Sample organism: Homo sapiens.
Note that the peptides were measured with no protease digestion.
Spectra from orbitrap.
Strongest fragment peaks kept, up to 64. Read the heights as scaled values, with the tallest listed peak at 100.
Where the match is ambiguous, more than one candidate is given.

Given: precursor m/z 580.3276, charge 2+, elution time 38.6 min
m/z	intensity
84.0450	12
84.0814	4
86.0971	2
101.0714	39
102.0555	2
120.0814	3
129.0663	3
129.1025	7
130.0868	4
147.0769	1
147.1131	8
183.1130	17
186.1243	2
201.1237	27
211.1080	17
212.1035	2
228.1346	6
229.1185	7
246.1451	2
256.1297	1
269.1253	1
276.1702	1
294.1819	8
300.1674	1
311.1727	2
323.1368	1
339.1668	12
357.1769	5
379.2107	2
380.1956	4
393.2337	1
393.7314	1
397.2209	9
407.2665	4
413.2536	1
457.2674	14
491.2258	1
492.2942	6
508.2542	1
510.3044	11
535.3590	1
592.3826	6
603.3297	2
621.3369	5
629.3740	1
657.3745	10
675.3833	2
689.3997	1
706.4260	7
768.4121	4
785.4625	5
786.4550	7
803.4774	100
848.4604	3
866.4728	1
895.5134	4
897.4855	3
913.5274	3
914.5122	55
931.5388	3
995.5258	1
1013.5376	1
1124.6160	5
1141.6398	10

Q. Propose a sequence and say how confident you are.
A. EVQPNGKIFK (confidence 99%)

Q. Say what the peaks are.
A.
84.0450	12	immonium E-H2O
84.0814	4	immonium K-NH3
86.0971	2	immonium L/I
101.0714	39	immonium Q
102.0555	2	a(1)
120.0814	3	immonium F
129.0663	3	unassigned
129.1025	7	y(1)-H2O
130.0868	4	y(1)-NH3
147.0769	1	unassigned
147.1131	8	y(1)
183.1130	17	unassigned
186.1243	2	internal GK
201.1237	27	a(2)
211.1080	17	b(2)-H2O
212.1035	2	internal PN
228.1346	6	internal VQ
229.1185	7	b(2)
246.1451	2	unassigned
256.1297	1	unassigned
269.1253	1	internal PNG
276.1702	1	y(2)-H2O
294.1819	8	y(2)
300.1674	1	internal NGK
311.1727	2	unassigned
323.1368	1	unassigned
339.1668	12	b(3)-H2O
357.1769	5	b(3)
379.2107	2	unassigned
380.1956	4	unassigned
393.2337	1	unassigned
393.7314	1	y(7)-NH3++
397.2209	9	internal PNGK
407.2665	4	y(3)
413.2536	1	internal NGKI
457.2674	14	unassigned
491.2258	1	unassigned
492.2942	6	unassigned
508.2542	1	unassigned
510.3044	11	internal PNGKI
535.3590	1	y(4)
592.3826	6	y(5)
603.3297	2	unassigned
621.3369	5	unassigned
629.3740	1	unassigned
657.3745	10	internal PNGKIF
675.3833	2	unassigned
689.3997	1	y(6)-NH3
706.4260	7	y(6)
768.4121	4	unassigned
785.4625	5	unassigned
786.4550	7	y(7)-NH3
803.4774	100	y(7)
848.4604	3	b(8)-H2O
866.4728	1	b(8)
895.5134	4	unassigned
897.4855	3	unassigned
913.5274	3	unassigned
914.5122	55	y(8)-NH3
931.5388	3	y(8)
995.5258	1	b(9)-H2O
1013.5376	1	b(9)
1124.6160	5	unassigned
1141.6398	10	unassigned

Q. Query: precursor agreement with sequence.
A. The theoretical m/z is 580.3271, which gives an error of +0.8 ppm.

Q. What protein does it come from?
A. Fatty acid CoA ligase Acsl3 (ACSL3, O95573), residues 116 to 125.

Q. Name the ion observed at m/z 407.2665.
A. The peak at m/z 407.2665 belongs to y(3), i.e. the last 3 residues (IFK), charge 1+.